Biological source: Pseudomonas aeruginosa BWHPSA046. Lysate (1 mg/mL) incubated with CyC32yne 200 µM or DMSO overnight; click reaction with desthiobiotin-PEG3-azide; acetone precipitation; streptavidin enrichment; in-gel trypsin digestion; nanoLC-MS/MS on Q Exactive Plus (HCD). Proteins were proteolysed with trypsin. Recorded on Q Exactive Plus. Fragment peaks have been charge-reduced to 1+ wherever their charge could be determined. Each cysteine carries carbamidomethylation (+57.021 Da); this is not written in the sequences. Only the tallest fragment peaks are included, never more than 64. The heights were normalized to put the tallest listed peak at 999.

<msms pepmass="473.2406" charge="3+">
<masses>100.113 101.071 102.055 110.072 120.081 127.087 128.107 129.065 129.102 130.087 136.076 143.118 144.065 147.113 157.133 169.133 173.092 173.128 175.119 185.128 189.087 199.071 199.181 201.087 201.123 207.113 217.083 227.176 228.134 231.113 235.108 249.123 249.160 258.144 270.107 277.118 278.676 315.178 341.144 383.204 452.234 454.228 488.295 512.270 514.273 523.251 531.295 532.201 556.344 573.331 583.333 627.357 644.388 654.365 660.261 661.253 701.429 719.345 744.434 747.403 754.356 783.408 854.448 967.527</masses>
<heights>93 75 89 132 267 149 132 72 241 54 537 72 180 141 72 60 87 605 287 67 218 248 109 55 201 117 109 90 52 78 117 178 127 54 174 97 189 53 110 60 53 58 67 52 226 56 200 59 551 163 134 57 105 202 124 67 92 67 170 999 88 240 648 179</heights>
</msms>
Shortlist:
1. DTAYLAEASHIAR, probability 99%
Modifications: none | Molecular formula: C61H96N18O21 | Calculated monoisotopic mass: 1416.6997 Da | Precursor mass error: +0.2 ppm | Bonds covered: 7 of 12 | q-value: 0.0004 | Order not shown by the fragments: D1-T2, A3-Y4, S9-A12
Fragment ions:
immonium E: 102.055
immonium H: 110.072
immonium Y: 136.076
y1: 175.119
a2: 189.087
b2-H2O: 199.071
b2: 217.083
b3-H2O: 270.107
y7-H2O²⁺: 383.204
y5: 583.333
y6: 654.365
y7: 783.408
y8: 854.448
y9: 967.527